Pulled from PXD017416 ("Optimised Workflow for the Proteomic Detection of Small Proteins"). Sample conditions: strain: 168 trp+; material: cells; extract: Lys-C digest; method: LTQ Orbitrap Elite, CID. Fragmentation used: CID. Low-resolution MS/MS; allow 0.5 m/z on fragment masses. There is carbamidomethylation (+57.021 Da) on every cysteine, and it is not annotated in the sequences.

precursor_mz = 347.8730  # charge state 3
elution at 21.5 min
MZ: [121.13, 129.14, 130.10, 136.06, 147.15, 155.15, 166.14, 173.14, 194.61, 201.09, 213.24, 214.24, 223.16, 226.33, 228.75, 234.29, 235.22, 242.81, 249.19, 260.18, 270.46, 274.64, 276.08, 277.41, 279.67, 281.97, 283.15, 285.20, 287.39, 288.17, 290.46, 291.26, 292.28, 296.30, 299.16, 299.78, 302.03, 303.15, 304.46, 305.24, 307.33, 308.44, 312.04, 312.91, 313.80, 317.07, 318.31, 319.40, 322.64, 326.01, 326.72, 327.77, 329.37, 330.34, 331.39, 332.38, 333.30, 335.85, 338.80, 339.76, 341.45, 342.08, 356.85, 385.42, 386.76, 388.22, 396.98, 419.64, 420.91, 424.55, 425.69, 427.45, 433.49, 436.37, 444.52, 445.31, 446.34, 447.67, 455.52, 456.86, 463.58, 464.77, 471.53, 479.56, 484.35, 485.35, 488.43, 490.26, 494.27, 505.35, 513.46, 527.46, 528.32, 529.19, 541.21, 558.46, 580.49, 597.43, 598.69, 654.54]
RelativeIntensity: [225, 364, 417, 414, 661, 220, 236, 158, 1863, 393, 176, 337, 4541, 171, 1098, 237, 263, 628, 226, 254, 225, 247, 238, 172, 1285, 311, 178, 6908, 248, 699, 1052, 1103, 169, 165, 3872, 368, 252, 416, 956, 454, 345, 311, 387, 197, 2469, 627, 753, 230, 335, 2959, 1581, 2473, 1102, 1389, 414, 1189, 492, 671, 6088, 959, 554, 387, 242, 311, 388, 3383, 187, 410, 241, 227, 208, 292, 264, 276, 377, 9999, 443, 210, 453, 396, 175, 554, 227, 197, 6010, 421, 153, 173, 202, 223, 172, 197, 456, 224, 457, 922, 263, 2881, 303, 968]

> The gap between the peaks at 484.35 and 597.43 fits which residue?
The match is leucine or isoleucine (L/I): gap 113.08, residue mass 113.08.

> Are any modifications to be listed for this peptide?
No.

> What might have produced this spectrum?
IRDVIGPSGK
Match probability: 99%

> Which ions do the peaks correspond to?
y1 +K 147.15; y3 +SG 291.26; y4 +P 388.22; y4 2+ 194.61; y5 +G 445.31; y5 2+ 223.16; y6 +I 558.46; y6 2+ 279.67; y7 2+ +V 329.37; b4 484.35; b5 +I 597.43; b5 2+ 299.16; b6 +G 654.54; b6 2+ 327.77; b5-H2O 2+ 290.46; y5 isotope 446.34; b4 isotope 485.35

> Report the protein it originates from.
Polyribonucleotide nucleotidyltransferase (pnp, P50849), residues 566 to 575.